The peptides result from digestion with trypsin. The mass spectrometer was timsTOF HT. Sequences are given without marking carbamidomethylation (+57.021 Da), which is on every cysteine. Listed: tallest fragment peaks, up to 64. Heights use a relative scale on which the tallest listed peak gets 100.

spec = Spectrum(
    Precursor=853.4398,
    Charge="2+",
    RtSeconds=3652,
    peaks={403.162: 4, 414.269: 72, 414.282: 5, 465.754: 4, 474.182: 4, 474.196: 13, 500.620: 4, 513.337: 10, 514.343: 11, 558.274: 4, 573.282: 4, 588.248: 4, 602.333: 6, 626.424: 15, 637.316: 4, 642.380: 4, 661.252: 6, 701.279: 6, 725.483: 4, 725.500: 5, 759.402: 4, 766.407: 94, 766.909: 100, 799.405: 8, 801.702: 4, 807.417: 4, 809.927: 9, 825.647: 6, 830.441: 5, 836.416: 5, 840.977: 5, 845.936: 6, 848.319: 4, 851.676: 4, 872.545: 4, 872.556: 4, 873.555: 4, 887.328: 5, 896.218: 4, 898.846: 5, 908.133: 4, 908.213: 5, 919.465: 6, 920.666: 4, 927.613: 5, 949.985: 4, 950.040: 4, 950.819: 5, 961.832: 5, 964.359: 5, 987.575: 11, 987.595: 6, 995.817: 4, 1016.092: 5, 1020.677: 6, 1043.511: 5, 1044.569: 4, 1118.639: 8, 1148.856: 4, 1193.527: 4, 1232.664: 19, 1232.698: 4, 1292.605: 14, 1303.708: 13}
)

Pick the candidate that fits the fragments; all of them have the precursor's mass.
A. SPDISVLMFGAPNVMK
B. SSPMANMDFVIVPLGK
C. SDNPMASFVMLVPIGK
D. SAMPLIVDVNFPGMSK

Answer: B (SSPMANMDFVIVPLGK).

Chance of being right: 0.99
Annotated peaks:
* 766.909 = y14++ isotope
* 766.407 = y14++
* 414.269 = y4
* 1232.664 = y11
* 626.424 = y6
* 1292.605 = b12
* 474.196 = b5
* 1303.708 = y12
* 513.337 = y5
* 809.927 = y15++
* 1118.639 = y10
* 701.279 = b7-H2O
* 987.595 = y9
* 964.359 = b9-NH3
* 725.500 = y7
* 403.162 = b4
* 588.248 = b6
* 1193.527 = b11
* 872.556 = y8